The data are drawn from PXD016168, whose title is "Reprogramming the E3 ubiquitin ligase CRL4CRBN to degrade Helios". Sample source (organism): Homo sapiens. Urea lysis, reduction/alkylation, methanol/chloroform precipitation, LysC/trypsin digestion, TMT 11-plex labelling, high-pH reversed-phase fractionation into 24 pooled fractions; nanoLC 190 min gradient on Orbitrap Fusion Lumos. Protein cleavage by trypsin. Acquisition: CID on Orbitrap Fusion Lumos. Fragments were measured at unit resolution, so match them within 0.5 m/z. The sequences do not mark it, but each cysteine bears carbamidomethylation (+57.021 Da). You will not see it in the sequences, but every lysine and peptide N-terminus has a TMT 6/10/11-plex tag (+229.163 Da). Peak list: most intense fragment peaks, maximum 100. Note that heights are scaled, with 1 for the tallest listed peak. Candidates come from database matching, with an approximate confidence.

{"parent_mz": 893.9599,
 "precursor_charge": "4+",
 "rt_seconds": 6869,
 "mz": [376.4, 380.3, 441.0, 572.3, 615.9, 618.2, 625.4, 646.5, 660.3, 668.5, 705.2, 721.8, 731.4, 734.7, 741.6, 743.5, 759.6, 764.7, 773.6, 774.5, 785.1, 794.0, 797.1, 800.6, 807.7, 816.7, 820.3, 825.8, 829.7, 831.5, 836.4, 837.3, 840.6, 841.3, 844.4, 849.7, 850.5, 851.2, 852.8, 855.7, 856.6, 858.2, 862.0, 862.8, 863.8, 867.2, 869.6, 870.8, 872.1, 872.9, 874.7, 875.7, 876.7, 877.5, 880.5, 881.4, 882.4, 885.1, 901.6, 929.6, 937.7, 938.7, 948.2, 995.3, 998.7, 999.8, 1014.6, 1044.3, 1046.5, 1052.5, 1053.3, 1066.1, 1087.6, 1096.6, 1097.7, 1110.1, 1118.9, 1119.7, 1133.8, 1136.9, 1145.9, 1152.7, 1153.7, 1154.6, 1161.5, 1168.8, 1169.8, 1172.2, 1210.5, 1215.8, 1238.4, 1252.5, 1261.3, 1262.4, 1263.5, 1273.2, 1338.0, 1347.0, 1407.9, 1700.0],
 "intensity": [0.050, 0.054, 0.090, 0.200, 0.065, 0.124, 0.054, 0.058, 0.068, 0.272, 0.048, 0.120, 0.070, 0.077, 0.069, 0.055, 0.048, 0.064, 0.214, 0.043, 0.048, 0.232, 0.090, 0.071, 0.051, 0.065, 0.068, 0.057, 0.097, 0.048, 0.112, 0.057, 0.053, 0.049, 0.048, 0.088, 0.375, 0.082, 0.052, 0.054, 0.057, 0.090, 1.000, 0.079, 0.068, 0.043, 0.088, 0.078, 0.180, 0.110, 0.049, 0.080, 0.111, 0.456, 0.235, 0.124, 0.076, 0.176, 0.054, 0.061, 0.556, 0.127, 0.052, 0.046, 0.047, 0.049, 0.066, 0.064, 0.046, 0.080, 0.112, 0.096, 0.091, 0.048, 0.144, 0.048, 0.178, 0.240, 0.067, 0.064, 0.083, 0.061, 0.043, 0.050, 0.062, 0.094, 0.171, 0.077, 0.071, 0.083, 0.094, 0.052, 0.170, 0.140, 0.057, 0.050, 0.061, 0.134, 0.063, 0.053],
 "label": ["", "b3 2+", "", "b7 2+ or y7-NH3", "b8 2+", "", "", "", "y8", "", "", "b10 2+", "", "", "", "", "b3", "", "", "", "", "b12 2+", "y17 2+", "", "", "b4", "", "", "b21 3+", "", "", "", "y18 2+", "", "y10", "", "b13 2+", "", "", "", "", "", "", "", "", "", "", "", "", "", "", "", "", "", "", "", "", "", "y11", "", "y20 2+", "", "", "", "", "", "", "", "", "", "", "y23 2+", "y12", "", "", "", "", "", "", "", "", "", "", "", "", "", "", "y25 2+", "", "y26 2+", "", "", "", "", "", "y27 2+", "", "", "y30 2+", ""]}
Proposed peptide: KGDGVLDSPDSGLPPSPSPSHWGLAAGGGGGER (prob. 99%)
Chemical formula: C149[13C]8H244N42[15N]2O51 | Mass error: +1.2 ppm | Cleavages seen: 14 of 32 | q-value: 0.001 | Order taken from the database: K1-D3, V5-L6, P9-D10, S11-G12, P17-H21, L24-A25, A26-R33